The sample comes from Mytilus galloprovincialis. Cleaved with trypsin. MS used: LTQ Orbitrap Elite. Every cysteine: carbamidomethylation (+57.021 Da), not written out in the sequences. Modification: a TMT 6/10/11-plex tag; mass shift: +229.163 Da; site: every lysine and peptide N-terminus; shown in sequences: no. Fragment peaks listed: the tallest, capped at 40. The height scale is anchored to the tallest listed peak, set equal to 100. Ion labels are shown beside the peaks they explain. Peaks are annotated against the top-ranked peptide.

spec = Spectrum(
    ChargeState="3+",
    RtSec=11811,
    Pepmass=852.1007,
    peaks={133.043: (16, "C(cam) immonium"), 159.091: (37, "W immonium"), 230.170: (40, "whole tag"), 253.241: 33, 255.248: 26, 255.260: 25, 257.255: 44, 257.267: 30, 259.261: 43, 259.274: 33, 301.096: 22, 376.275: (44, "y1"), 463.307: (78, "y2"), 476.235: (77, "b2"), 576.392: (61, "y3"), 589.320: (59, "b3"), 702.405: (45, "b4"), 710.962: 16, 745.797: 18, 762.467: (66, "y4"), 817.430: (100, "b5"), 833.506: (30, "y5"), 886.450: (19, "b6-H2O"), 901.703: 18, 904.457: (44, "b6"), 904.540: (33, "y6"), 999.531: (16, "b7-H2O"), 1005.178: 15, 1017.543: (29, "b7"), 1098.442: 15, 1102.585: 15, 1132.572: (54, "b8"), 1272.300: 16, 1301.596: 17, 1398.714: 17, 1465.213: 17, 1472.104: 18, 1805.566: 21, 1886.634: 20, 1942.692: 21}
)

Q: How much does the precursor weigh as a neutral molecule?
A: Take the m/z, subtract 1.00728, multiply what remains by 3, and you get 2553.280 Da.

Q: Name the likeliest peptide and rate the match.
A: MDIIDSLDCGTEAAAWISK, high, 99%

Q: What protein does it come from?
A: MOSC domain-containing protein (MGAL_10B036035, A0A8B6EAM6), residues 130 to 148.

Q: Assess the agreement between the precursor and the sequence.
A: A theoretical m/z of 852.1026 puts the error at -2.3 ppm.

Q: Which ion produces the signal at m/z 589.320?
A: m/z 589.320 is b3: the first 3 residues (MDI), charge 1+.